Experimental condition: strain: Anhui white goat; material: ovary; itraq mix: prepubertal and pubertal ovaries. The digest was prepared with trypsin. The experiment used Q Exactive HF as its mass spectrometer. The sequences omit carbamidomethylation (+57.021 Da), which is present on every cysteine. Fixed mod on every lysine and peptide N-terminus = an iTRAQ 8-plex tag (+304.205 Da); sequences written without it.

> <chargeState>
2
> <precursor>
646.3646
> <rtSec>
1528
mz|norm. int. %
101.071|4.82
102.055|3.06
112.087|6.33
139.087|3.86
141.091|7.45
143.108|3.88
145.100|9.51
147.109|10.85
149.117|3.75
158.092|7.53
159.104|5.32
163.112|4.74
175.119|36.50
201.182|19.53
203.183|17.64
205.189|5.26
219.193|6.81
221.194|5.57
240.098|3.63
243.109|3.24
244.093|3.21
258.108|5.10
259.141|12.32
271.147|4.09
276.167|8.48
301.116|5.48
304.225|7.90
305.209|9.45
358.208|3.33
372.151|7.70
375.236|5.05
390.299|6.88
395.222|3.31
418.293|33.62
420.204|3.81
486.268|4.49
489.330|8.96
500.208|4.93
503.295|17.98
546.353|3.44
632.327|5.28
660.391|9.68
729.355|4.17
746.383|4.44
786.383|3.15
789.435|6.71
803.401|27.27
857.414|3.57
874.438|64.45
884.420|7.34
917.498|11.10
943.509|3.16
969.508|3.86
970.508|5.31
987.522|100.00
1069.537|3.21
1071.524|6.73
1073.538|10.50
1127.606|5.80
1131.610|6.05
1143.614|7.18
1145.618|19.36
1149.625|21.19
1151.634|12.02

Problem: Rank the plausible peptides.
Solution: LAGNEQVTR [0.99]

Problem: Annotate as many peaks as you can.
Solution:
Imm-Q: 101.071
Imm-E: 102.055
Imm-R-NH3: 112.087
y1-NH3: 158.092
y1: 175.119
int(EQ-H2O): 240.098
int(AGN): 243.109
int(NE): 244.093
int(EQ): 258.108
y2-NH3: 259.141
y2: 276.167
int(GNE): 301.116
y3-NH3: 358.208
int(NEQ): 372.151
y3: 375.236
a1: 390.299
b1: 418.293
y4-NH3: 486.268
b2: 489.330
y4: 503.295
b3: 546.353
y5: 632.327
b4: 660.391
y6-NH3: 729.355
y6: 746.383
y7-NH3: 786.383
b5: 789.435
y7: 803.401
y8-NH3: 857.414
y8: 874.438
b6: 917.498

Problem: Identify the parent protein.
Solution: Ribosomal RNA processing 1 (RRP1, A0A452FGB8), residues 17 to 25.

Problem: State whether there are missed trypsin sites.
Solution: No missed sites.

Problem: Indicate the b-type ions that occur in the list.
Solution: b1, b2, b3, b4, b5 and b6.